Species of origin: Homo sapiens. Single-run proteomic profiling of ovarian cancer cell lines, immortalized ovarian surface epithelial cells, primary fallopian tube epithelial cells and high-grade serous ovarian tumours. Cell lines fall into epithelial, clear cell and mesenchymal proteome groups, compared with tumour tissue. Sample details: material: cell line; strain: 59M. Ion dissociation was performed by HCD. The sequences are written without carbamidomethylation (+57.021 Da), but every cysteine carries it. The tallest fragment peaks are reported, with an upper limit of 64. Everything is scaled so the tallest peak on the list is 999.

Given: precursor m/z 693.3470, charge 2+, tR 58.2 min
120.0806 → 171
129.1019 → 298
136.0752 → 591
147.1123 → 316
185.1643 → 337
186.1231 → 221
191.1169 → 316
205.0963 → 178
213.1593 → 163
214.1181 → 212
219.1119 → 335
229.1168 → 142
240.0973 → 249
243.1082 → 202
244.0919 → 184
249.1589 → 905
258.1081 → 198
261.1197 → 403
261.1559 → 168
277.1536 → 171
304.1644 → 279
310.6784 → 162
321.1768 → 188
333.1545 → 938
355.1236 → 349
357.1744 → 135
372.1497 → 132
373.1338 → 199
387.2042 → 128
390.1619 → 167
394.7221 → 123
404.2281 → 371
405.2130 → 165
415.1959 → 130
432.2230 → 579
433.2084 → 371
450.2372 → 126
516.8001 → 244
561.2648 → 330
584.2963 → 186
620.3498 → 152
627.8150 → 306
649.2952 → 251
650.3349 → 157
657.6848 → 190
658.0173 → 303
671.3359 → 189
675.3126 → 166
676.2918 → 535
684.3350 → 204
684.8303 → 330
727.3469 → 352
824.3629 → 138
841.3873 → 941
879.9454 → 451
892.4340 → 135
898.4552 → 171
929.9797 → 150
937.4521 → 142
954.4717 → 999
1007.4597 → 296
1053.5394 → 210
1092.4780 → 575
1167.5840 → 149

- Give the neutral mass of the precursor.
  Neutral mass: 1384.679 Da; formula: (m/z − 1.00728) × 2.

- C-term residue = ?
  Lysine, symbol K.

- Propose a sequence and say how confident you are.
  AFNVINGGSHAGNK
Certainty: 99%

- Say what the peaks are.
  120.0806 F immonium, 129.1019 y1-H2O, 147.1123 y1, 191.1169 a2, 219.1119 b2, 243.1082 int. AGN, 261.1559 y2, 333.1545 b3, 404.2281 a4, 415.1959 b4-NH3, 432.2230 b4, 584.2963 y12++, 684.3350 precursor-H2O++, 684.8303 precursor-NH3++, 727.3469 y8, 824.3629 y9-NH3, 841.3873 y9, 937.4521 y10-NH3, 954.4717 y10, 1053.5394 y11, 1167.5840 y12

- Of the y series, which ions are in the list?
  y1, y2, y8, y9, y10, y11 and y12.